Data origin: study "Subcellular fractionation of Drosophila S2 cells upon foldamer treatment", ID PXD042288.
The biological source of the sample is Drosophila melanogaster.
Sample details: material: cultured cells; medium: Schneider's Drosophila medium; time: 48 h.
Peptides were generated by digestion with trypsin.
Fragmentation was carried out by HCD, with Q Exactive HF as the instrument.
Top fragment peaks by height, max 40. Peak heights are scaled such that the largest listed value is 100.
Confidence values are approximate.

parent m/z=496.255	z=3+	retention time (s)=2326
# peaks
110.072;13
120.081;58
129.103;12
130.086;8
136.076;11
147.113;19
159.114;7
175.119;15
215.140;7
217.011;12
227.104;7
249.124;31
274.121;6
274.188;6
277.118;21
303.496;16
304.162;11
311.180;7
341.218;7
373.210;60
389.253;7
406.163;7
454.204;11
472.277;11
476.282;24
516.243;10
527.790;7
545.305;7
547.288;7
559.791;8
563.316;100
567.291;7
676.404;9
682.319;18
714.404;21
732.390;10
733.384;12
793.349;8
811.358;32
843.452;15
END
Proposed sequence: TSHQLDEISSTLR (very strong)
Modified residues: none
Observed mass: 1485.743 Da
Order not shown by the fragments: T1-Q4, T11-L12
Assignments:
* 563.316 = y5
* 811.358 = b7
* 476.282 = y4
* 682.319 = b6
* 175.119 = y1
* 110.072 = imm H
* 454.204 = b4
* 676.404 = y6
* 793.349 = b7-H2O
* 545.305 = y5-H2O
* 389.253 = y3
* 567.291 = b5
Further peaks fit a co-eluting peptide: FEELVPEK [z=2] - y1 147.113, b2 277.118, y3 373.210, b3 406.163, y4 472.277, y6 714.404, y7 843.452